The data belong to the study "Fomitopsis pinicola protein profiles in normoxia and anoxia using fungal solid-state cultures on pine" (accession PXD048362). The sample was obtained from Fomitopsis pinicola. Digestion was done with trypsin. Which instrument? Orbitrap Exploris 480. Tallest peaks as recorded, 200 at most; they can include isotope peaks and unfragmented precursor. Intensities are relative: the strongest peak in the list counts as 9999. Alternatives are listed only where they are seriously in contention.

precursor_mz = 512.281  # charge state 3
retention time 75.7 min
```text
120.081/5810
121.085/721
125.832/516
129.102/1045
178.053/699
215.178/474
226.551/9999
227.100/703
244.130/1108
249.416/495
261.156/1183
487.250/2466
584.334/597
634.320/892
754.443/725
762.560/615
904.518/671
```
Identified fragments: {"261.156": "y2 +NK", "487.250": "y4 +PE", "244.130": "y4++", "634.320": "y5 +F", "584.334": "b6", "754.443": "b8 +VA", "129.102": "y1-H2O", "227.100": "int(PE)", "120.081": "Imm-F", "121.085": "Imm-F isotope"}
Rank 1: GGIKDLVAFFPENK
Estimated probability: 90%
Modified residues: none; Elemental formula: C72H111N17O20; Calculated monoisotopic mass: 1533.8191 Da; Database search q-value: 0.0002; From protein: W2 domain-containing protein (FOMPIDRAFT_1021680, S8EL27); Position in protein: 217-230; Order not shown by the fragments: G1-L6, V7-A8, P11-E12, N13-K14